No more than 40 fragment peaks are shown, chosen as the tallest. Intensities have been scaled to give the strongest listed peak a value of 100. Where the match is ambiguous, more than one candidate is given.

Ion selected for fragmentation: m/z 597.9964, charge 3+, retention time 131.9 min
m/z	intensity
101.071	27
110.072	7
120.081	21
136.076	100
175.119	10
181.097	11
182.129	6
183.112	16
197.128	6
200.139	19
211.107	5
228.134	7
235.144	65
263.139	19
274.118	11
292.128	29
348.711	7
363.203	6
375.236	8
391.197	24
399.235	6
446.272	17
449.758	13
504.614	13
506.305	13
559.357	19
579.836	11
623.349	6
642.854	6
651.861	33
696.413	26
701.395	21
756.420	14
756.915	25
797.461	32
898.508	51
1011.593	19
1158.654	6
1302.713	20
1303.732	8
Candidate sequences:
1. VYQVGSFLTTHLASLR 99%
Modified residues: none
Theoretical neutral mass: 1790.9679 Da
Error: -0.3 ppm
Backbone bonds with an ion: 13 of 15
Order not shown by the fragments: V1-Y2, S14-L15
Peak labels:
101.071	27	imm(Q)
110.072	7	imm(H)
120.081	21	imm(F)
136.076	100	imm(Y)
175.119	10	y_1
181.097	11	?
182.129	6	?
183.112	16	?
197.128	6	?
200.139	19	int. QV-CO
211.107	5	?
228.134	7	int. QV
235.144	65	a_2
263.139	19	b_2
274.118	11	?
292.128	29	int. YQ
348.711	7	y_6 2+
363.203	6	a_3
375.236	8	y_3
391.197	24	b_3
399.235	6	y_7 2+
446.272	17	y_4
449.758	13	y_8 2+
504.614	13	?
506.305	13	y_9 2+
559.357	19	y_5
579.836	11	y_10 2+
623.349	6	y_11 2+
642.854	6	y_12-H2O 2+
651.861	33	y_12 2+
696.413	26	y_6
701.395	21	y_13 2+
756.420	14	y_14-H2O 2+
756.915	25	y_14-NH3 2+
797.461	32	y_7
898.508	51	y_8
1011.593	19	y_9
1158.654	6	y_10
1302.713	20	y_12
1303.732	8	?

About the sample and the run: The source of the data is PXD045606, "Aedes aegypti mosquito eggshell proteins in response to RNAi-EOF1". The sample originates from Aedes aegypti aegypti. Conditions of this sample: material: eggshell from mature ovarian follicles; extract: 6 M guanidine hydrochloride extraction, gel band; time: 4 days after blood meal. The peptides come from proteins digested with trypsin. Acquired on Q Exactive Plus.